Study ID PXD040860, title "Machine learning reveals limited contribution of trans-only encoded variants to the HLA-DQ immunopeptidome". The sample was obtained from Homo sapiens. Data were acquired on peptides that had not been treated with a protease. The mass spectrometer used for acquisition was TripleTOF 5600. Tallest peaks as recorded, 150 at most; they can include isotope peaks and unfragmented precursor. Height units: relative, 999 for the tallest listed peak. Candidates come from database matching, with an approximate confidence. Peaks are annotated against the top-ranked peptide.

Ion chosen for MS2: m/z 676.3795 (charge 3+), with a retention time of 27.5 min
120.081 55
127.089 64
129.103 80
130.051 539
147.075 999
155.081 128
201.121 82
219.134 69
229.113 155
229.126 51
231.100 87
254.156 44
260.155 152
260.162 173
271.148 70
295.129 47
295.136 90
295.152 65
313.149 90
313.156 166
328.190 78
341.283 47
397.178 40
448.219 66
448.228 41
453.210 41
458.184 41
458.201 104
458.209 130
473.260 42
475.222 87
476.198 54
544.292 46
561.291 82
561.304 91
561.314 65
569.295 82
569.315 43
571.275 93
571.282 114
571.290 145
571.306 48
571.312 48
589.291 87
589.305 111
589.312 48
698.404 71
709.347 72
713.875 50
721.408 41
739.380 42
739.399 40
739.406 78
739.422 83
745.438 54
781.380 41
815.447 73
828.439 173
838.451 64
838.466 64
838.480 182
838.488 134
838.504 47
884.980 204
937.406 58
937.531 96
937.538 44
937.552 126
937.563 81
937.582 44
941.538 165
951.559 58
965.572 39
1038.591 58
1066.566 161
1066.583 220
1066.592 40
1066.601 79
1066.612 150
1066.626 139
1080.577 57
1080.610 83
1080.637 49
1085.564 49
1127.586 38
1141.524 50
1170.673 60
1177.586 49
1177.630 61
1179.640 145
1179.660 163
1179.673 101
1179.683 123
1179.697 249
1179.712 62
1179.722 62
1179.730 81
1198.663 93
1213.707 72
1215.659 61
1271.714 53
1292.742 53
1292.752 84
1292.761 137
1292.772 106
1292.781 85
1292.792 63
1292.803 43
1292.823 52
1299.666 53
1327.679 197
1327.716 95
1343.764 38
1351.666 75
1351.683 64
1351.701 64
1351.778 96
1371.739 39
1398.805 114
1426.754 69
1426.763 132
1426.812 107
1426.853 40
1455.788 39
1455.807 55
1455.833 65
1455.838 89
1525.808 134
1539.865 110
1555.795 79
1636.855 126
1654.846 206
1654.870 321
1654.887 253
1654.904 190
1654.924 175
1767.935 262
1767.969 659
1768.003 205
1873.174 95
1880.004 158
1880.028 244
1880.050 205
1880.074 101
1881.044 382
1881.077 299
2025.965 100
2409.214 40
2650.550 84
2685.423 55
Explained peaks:
y1 +Q 147.075
y2 +I 260.162
b2 +GP 155.081
b4 +GT 313.149
b6 +YI 589.305
b11 1198.663
b12 +E 1327.716
b13 +V 1426.763
b13^2 713.875
b14 +V 1525.808
b15 +E 1654.887
b16 +I 1767.969
b17 +I 1881.044
y1-NH3 130.051
b4-H2O 295.136
b5-H2O 458.201
b6-H2O 571.290
b15-H2O 1636.855
a2 127.089
a6 561.304
a11 1170.673
internal VEV 328.190
internal PRKEVE 739.406
What it could be: {"GPGTYIPRKEVEVVEIIQ": 0.99}
PTMs: none; Error: +3.3 ppm; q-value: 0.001; Protein: Major vault protein (MVP, Q14764); Protein positions: 147-164; Protein's organism: Homo sapiens; Precursor neutral mass: 2026.117 Da; Stretches of unproven order: G1-P2, G3-T4, Y5-I6, P7-V11